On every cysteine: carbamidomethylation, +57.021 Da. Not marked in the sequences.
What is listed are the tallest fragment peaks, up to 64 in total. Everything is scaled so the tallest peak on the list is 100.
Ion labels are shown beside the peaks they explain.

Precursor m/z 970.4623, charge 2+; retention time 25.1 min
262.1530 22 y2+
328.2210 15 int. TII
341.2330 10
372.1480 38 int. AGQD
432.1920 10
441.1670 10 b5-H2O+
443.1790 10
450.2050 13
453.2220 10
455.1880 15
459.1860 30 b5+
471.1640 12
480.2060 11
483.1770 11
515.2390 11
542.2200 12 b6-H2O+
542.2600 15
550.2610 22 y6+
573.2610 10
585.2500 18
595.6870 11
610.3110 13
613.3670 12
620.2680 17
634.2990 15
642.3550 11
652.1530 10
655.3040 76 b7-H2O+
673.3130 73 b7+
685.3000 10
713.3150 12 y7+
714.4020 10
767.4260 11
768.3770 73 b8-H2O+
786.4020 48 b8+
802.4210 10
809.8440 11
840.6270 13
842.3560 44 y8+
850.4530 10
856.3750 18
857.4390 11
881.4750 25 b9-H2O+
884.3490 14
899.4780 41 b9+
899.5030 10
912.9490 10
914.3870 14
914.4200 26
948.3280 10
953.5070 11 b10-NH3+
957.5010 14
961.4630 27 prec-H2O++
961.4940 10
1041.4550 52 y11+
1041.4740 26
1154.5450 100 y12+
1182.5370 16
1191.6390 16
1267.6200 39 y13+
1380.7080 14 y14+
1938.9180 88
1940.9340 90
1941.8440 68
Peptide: SAGQDTIILAGAEYGSGSSR (confidence 0.90)
Modified residues: none
Formula: C80H130N24O32
Precursor mass error: -9.4 ppm
Matched intensity: 51%
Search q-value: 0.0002
Precursor neutral mass: 1938.910 Da
Order taken from the database: S1-D5, A10-A12, G15-S18, S19-R20

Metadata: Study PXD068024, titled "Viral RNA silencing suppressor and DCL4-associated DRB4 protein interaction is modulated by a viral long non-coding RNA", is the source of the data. The specimen is from Nicotiana benthamiana. The protease here was trypsin.